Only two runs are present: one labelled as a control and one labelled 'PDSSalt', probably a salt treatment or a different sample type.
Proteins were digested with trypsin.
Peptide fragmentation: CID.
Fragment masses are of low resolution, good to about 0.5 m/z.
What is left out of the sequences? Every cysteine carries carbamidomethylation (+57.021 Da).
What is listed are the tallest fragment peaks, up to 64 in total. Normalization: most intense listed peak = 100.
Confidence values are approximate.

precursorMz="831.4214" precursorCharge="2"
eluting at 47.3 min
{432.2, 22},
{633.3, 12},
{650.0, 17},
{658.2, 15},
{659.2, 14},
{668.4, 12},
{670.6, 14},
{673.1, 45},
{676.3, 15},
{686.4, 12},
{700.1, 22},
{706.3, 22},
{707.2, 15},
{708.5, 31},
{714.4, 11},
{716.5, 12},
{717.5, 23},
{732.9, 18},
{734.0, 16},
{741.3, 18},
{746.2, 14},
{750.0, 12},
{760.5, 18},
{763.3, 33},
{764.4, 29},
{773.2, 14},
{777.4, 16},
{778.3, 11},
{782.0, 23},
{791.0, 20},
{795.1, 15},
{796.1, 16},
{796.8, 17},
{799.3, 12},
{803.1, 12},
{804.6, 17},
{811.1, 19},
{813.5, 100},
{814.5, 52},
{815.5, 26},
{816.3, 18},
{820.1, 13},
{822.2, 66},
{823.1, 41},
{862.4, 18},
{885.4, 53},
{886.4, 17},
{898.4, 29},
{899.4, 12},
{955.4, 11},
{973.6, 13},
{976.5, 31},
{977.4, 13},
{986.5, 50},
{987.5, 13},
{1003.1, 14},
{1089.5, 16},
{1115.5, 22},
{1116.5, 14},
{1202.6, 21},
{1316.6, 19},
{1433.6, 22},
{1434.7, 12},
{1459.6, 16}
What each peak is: y4 = 432.2, y8 = 885.4, y9 = 986.5, y10 = 1115.5, y11 = 1202.6, y12 = 1316.6, y13^2 = 708.5, b6 = 676.3, b7 = 777.4, precursor-18^2 = 822.2, y8 isotope = 886.4, y9 isotope = 987.5, y10 isotope = 1116.5
Candidate peptides:
- FVVNSETPQEVEVGK (prob. 99%)
Modified residues: none | Calculated mass: 1660.8308 Da | Error: -1.5 ppm | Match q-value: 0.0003 | Order not fixed by the main ion series: F1-V2, P8-V11, E12-K15